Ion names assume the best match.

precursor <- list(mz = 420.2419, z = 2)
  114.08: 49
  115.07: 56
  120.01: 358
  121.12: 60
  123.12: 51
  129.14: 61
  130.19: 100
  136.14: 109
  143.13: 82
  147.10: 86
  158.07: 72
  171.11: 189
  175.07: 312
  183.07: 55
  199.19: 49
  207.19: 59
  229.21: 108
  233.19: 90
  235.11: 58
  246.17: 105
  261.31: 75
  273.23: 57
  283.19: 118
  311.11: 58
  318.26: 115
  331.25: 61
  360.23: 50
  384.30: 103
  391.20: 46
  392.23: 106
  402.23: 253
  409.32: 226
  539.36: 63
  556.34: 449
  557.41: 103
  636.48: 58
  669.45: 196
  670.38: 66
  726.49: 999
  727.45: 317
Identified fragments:
mz,ion
175.07,y1
246.17,y2
409.32,y3
556.34,y4
669.45,y5
726.49,y6
171.11,b2
158.07,y1-NH3
229.21,y2-NH3
391.20,y3-H2O
392.23,y3-NH3
539.36,y4-NH3
143.13,a2
120.01,imm. F
136.14,imm. Y
557.41,y4 M+1
670.38,y5 M+1
727.45,y6 M+1
Matches:
* IGLFYAR [confident]
Mods: none
Molecular formula: C41H62N10O9
Theoretical neutral mass: 838.4701 Da
Intensity explained: 69%
Bond coverage: 6 of 6
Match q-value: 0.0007
Protein match: Orotate phosphoribosyltransferase (pyrE, P57622)
Position in protein: 48-54
Measured neutral mass: 838.469 Da

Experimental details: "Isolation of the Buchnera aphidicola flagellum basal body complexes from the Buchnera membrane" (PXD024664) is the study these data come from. This sample is of Buchnera aphidicola str. APS (Acyrthosiphon pisum) origin. Recorded for this sample: strain: APS (symbiont of Acyrthosiphon pisum); material: Buchnera cells isolated from pea aphids; host: Acyrthosiphon pisum line LSR1, 4th instar. The sample was digested using trypsin. Note that the instrument was Orbitrap Fusion. Fragment masses are of low resolution, good to about 0.5 m/z.